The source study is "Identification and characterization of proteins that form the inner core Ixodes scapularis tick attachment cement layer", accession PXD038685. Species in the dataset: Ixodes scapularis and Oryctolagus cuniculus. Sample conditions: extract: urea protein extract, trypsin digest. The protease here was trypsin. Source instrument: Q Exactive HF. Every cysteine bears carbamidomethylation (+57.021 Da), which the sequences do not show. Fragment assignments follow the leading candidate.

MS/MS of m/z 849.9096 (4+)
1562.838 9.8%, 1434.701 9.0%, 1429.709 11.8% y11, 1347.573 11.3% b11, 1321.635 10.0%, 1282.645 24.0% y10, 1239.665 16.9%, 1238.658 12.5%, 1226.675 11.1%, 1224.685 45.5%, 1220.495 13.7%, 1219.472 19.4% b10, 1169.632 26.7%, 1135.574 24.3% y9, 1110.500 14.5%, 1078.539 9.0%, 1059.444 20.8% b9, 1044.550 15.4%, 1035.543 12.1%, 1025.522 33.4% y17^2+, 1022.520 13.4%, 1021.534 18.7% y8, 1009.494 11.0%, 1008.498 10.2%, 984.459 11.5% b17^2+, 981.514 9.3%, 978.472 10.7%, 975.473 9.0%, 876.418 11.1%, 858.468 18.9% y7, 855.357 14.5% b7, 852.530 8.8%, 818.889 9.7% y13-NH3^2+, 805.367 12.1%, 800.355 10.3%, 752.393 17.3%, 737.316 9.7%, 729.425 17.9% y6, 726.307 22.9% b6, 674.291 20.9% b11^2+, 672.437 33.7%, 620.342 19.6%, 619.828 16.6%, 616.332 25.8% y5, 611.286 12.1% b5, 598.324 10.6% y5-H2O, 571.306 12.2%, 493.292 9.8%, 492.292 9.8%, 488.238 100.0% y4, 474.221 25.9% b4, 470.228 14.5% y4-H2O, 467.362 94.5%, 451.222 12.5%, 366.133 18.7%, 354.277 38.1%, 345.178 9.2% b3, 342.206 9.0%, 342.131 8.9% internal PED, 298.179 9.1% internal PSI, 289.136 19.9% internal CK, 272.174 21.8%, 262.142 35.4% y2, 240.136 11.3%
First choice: TDKEHDEGFCKPSIVSHFFNYEIKPEDK
Probability correct: 0.99
Matched intensity: 46%
Cleavages seen: 17 of 27
From protein: Putative vitellogenin-2 (A0A4D5RG15)
Species: Ixodes scapularis
Order taken from the database: T1-K3, G8-F9, P12-H17, P25-E26, D27-K28